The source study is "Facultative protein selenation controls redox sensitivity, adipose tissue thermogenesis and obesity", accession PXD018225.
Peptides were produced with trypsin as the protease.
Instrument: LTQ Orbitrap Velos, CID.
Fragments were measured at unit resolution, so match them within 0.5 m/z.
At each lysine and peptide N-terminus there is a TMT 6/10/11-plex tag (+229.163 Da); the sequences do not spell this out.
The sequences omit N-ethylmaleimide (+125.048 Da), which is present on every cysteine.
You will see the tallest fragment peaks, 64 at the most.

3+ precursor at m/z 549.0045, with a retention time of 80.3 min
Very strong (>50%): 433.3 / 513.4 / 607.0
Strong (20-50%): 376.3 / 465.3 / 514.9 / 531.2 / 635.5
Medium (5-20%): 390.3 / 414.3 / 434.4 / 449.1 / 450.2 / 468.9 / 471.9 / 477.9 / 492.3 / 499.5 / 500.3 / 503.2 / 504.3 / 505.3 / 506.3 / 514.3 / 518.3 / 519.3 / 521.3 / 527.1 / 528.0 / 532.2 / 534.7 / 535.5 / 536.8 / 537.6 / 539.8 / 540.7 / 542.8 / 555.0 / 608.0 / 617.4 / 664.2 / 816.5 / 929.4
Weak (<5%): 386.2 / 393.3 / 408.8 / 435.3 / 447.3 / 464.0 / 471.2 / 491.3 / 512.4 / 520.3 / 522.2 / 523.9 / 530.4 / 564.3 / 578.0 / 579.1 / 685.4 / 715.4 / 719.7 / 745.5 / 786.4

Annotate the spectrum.
376.3 -> y(1), 433.3 -> y(2), 434.4 -> y(2) M+1, 465.3 -> b(7)++, 503.2 -> b(3), 514.9 -> b(8)++, 607.0 -> b(10)++, 617.4 -> y(4), 635.5 -> b(11)++, 816.5 -> b(6), 929.4 -> b(7)

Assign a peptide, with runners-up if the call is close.
GTDLEALVAIGK
Est. probability: 0.99

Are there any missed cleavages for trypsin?
None present.

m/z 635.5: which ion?
It is b(11)++ at m/z 635.5: the first 11 residues (GTDLEALVAIG), charge 2+.